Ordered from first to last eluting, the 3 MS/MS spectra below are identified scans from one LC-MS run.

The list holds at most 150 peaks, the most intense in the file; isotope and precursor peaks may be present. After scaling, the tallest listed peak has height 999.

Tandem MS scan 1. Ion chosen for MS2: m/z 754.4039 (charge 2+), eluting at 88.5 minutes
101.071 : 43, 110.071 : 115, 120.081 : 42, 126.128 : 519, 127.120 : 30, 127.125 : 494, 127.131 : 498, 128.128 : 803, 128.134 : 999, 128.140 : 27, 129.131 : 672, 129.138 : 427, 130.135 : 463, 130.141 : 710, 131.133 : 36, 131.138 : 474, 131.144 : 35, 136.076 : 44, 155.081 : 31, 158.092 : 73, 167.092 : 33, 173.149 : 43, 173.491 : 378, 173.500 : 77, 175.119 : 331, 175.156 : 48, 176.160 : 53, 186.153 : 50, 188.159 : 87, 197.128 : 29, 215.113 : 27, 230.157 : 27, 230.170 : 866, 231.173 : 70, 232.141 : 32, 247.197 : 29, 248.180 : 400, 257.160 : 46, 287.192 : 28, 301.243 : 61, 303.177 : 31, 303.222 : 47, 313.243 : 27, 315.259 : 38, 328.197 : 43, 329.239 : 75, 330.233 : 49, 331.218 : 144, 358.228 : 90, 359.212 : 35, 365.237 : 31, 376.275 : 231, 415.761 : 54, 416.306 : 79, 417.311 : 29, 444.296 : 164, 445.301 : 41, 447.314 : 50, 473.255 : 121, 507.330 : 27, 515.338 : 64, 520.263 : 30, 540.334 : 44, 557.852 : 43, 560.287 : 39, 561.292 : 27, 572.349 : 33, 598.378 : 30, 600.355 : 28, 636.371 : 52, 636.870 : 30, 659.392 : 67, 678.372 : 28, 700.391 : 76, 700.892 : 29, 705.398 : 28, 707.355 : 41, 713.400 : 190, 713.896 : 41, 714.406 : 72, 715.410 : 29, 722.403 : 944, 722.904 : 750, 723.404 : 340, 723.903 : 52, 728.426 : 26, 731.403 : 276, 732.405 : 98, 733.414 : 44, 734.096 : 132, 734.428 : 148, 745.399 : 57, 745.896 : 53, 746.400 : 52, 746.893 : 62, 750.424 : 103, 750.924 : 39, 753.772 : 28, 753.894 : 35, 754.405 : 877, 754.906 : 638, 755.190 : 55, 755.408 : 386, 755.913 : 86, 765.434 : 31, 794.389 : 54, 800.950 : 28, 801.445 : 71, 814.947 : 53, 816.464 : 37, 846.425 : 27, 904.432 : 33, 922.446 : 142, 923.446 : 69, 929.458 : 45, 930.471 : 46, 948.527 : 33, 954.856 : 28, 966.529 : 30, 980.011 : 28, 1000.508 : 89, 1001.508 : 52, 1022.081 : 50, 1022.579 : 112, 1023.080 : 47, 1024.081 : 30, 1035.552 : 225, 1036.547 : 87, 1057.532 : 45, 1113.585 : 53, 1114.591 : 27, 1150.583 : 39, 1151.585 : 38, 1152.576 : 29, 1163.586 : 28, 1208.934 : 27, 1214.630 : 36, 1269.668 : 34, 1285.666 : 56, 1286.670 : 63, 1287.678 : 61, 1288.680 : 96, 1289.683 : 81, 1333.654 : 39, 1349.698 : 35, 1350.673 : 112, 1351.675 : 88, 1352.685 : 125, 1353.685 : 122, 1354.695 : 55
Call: [TMT6plex]-QDSFSQLQLGR [99%]
Calculated mass: 1506.7993 Da
Backbone bonds with an ion: 9 of 10
Order not fixed by the main ion series: L7-Q8
Fragment ions:
| m/z | ion |
|---|---|
| 175.119 | y1 +R |
| 232.141 | y2 +G |
| 948.527 | y8 |
| 1035.552 | y9 +S |
| 1150.583 | y10 +D |
| 358.228 | b1 +[TMT6plex]-Q |
| 473.255 | b2 +D |
| 560.287 | b3 +S |
| 707.355 | b4 +F |
| 794.389 | b5 +S |
| 922.446 | b6 +Q |
| 1163.586 | b8 +LQ |
| 158.092 | y1-NH3 |
| 215.113 | y2-NH3 |
| 328.197 | y3-NH3 |
| 904.432 | b6-H2O |
| 330.233 | a1 |
| 745.399 | p-H2O²⁺ |
| 754.405 | p²⁺ |
| 101.071 | Imm-Q |
| 120.081 | Imm-F |
| 230.170 | tag ion |
| 126.128 | reporter |
| 127.120 | reporter |
| 127.125 | reporter |
| 127.131 | reporter |
| 128.128 | reporter |
| 128.134 | reporter |
| 128.140 | reporter |
| 129.131 | reporter |
| 129.138 | reporter |
| 130.135 | reporter |
| 130.141 | reporter |
| 131.133 | reporter |
| 131.138 | reporter |
| 131.144 | reporter |
| 231.173 | tag ion+i |
| 561.292 | b3+i |
| 745.896 | p-H2O²⁺+i |
| 746.400 | p-H2O²⁺+2i |
| 754.906 | p²⁺+i |
| 755.408 | p²⁺+2i |
| 755.913 | p²⁺+3i |
| 923.446 | b6+i |
| 1036.547 | y9+i |
| 1151.585 | y10+i |

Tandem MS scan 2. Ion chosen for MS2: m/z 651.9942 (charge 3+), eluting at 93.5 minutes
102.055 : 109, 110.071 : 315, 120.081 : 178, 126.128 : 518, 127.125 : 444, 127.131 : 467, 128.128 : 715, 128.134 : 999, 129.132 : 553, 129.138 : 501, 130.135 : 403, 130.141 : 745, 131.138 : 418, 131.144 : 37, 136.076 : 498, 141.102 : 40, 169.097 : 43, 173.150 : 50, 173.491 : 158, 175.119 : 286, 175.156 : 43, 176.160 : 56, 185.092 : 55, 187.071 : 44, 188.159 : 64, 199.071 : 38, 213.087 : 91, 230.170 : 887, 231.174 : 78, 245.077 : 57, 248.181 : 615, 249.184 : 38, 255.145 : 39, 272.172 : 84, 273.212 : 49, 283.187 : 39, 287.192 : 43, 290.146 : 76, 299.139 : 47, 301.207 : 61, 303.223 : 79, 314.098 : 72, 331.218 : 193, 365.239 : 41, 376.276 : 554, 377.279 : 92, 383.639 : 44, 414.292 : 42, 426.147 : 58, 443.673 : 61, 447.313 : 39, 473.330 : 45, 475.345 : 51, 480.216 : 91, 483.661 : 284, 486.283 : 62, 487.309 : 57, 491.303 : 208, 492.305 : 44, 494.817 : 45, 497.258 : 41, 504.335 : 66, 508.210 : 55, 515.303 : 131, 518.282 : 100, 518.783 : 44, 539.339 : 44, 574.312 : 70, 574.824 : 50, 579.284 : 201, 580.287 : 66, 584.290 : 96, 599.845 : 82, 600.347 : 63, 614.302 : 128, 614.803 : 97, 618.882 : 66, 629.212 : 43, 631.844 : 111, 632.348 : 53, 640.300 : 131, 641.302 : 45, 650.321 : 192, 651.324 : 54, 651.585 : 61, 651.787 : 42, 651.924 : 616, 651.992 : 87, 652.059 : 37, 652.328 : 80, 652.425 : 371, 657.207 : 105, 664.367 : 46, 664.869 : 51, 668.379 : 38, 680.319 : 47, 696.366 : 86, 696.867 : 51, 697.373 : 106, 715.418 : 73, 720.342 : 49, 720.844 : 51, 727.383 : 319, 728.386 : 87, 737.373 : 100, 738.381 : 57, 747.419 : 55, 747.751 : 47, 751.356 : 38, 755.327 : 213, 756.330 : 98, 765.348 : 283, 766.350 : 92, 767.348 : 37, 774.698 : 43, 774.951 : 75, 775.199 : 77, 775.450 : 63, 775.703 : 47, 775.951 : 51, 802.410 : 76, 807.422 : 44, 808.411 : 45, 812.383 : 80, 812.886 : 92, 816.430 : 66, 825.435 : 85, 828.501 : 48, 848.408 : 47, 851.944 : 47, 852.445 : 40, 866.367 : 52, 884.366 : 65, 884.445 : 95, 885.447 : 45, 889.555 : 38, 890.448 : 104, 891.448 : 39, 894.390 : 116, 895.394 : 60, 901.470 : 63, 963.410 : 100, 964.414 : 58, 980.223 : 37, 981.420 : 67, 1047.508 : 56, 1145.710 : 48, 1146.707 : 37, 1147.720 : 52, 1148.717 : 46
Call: [TMT6plex]-TPSPDYYFYYRPR [99%]
Calculated mass: 1952.9624 Da
Backbone bonds with an ion: 7 of 12
Order not fixed by the main ion series: P2-S3, P4-D5, F8-R11
Fragment ions:
| m/z | ion |
|---|---|
| 175.119 | y1 +R |
| 272.172 | y2 +P |
| 901.470 | y6 |
| 614.302 | y8²⁺ +YY |
| 720.342 | y10²⁺ +PD |
| 812.383 | y12²⁺ +PS |
| 331.218 | b1 +[TMT6plex]-T |
| 515.303 | b3 +PS |
| 727.383 | b5 +PD |
| 890.448 | b6 +Y |
| 255.145 | y2-NH3 |
| 574.312 | y4-NH3 |
| 737.373 | y5-NH3 |
| 884.445 | y6-NH3 |
| 1047.508 | y7-NH3 |
| 303.223 | a1 |
| 487.309 | a3 |
| 651.992 | p³⁺ |
| 580.287 | YYRP internal |
| 120.081 | Imm-F |
| 136.076 | Imm-Y |
| 230.170 | tag ion |
| 126.128 | reporter |
| 127.125 | reporter |
| 127.131 | reporter |
| 128.128 | reporter |
| 128.134 | reporter |
| 129.132 | reporter |
| 129.138 | reporter |
| 130.135 | reporter |
| 130.141 | reporter |
| 131.138 | reporter |
| 131.144 | reporter |
| 231.174 | tag ion+i |
| 614.803 | y8²⁺+i |
| 652.328 | p³⁺+i |
| 720.844 | y10²⁺+i |
| 728.386 | b5+i |
| 738.381 | y5-NH3+i |
| 812.886 | y12²⁺+i |
| 885.447 | y6-NH3+i |
| 891.448 | b6+i |

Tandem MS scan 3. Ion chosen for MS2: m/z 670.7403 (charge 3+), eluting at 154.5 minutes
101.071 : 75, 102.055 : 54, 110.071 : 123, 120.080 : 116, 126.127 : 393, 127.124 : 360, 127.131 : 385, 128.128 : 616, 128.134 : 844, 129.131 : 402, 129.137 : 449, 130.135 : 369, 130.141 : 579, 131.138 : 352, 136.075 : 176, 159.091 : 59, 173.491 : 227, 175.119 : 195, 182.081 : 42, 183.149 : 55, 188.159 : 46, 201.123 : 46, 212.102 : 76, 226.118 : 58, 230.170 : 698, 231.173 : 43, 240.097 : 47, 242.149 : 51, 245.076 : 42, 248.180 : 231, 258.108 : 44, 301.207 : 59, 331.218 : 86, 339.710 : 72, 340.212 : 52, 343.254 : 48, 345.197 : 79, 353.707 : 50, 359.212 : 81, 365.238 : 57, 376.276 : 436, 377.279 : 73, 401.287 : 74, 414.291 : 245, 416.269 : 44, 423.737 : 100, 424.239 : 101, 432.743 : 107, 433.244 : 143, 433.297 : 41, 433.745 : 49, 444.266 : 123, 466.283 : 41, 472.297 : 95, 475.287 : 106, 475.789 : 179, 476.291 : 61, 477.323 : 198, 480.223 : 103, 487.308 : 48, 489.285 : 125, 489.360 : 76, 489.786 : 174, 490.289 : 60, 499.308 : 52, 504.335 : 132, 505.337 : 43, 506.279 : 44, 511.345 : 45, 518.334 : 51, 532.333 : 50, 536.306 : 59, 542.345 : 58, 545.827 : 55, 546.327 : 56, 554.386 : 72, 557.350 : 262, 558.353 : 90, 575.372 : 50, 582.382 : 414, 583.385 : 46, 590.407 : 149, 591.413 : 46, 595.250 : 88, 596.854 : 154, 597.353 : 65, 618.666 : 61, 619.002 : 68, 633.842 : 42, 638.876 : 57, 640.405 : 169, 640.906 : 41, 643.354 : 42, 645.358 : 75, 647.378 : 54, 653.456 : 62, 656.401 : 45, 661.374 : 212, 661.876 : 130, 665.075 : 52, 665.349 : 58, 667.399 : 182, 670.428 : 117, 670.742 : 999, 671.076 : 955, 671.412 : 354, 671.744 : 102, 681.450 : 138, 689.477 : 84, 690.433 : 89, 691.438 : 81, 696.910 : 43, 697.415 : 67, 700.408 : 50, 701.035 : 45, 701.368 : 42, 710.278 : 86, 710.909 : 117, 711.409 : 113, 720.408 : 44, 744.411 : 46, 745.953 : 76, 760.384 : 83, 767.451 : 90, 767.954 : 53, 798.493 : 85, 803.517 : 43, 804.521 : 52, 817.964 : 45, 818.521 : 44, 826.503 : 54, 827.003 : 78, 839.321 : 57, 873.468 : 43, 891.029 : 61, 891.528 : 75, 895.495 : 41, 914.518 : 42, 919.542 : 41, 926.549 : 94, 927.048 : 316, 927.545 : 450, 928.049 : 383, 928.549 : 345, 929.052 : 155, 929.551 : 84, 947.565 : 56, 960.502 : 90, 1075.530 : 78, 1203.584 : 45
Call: [TMT6plex]-EFSK[TMT6plex]LEEVLTK[TMT6plex] [99%]
Calculated mass: 2009.2017 Da
Backbone bonds with an ion: 9 of 10
Order not fixed by the main ion series: S3-K4
Fragment ions:
| m/z | ion |
|---|---|
| 376.276 | y1 +K[TMT6plex] |
| 477.323 | y2 +T |
| 590.407 | y3 +L |
| 689.477 | y4 +V |
| 818.521 | y5 +E |
| 947.565 | y6 +E |
| 826.503 | y10²⁺ |
| 359.212 | b1 +[TMT6plex]-E |
| 506.279 | b2 +F |
| 475.789 | b4²⁺ +SK[TMT6plex] |
| 532.333 | b5²⁺ +L |
| 596.854 | b6²⁺ +E |
| 661.374 | b7²⁺ +E |
| 710.909 | b8²⁺ +V |
| 767.451 | b9²⁺ +L |
| 331.218 | a1 |
| 670.742 | p³⁺ |
| 102.055 | Imm-E |
| 120.080 | Imm-F |
| 230.170 | tag ion |
| 126.127 | reporter |
| 127.124 | reporter |
| 127.131 | reporter |
| 128.128 | reporter |
| 128.134 | reporter |
| 129.131 | reporter |
| 129.137 | reporter |
| 130.135 | reporter |
| 130.141 | reporter |
| 131.138 | reporter |
| 231.173 | tag ion+i |
| 377.279 | y1+i |
| 476.291 | b4²⁺+i |
| 591.413 | y3+i |
| 597.353 | b6²⁺+i |
| 661.876 | b7²⁺+i |
| 671.076 | p³⁺+i |
| 671.412 | p³⁺+2i |
| 671.744 | p³⁺+3i |
| 711.409 | b8²⁺+i |
| 767.954 | b9²⁺+i |
| 827.003 | y10²⁺+i |
Looks chimeric with: [TMT6plex]-ALPAVQQDSLDEDLIR (3+), giving y1 175.119, y3 401.287, b2 414.291, b3 511.345, b4 582.382, y5 645.358, b5 681.450, y6 760.384, y7 873.468, y8 960.502, y9 1075.530, y10 1203.584

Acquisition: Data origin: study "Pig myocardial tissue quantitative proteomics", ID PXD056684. Origin (species): Sus scrofa domesticus. Experimental condition: strain: Large White; material: myocardial tissue. The digestion used trypsin. Setup: Orbitrap Fusion, HCD.